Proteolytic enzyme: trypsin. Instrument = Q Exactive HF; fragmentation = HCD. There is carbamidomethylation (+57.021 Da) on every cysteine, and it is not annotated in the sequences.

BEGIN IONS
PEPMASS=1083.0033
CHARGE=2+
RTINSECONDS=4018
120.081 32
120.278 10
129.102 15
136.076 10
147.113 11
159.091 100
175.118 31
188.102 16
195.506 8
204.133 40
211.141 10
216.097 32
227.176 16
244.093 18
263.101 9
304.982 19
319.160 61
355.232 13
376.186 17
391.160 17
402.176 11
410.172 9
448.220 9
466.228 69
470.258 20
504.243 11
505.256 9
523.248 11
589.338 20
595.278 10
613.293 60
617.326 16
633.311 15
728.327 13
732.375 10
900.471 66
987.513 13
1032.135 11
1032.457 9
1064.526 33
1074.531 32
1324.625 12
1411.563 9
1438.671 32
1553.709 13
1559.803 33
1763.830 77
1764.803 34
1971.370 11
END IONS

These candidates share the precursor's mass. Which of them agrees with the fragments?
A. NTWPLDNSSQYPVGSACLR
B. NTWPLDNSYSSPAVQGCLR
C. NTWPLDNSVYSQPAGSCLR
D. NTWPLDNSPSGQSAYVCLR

Which one? B, NTWPLDNSYSSPAVQGCLR. b and y ions matched: 7 for A, 13 for B, 7 for C and 7 for D.

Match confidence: confident, 99%
Marked peaks: y(1) at 175.118 | y(4) at 505.256 | y(5) at 633.311 | y(6) at 732.375 | y(8) at 900.471 | y(9) at 987.513 | y(10) at 1074.531 | y(12) at 1324.625 | y(13) at 1438.671 | y(14) at 1553.709 | y(16) at 1763.830 | b(2) at 216.097 | b(3) at 402.176 | b(5)-NH3 at 595.278 | a(2) at 188.102 | Imm-Y at 136.076 | Imm-W at 159.091